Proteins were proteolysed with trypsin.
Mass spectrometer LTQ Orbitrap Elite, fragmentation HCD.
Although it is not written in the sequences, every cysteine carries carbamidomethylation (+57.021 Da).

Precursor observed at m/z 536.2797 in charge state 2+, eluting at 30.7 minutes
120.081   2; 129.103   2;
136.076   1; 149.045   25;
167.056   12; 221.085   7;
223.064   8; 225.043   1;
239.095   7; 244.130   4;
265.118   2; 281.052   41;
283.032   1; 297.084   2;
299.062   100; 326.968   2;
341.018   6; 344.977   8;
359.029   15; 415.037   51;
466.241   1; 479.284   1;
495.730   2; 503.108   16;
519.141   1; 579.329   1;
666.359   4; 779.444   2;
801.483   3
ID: EYLSLYQR
How sure: 90%
PTMs: none
Formula: C49H74N12O15
Calculated mass: 1070.5397 Da
Precursor mass error: +4.8 ppm
Explained intensity: 3%
Backbone bonds with an ion: 4 of 7
Observed mass: 1070.545 Da
Stretches of unproven order: E1-Y2, Y6-R8
Fragment matches:
136.076 → immonium Y
265.118 → a2
466.241 → y3
579.329 → y4
666.359 → y5
779.444 → y6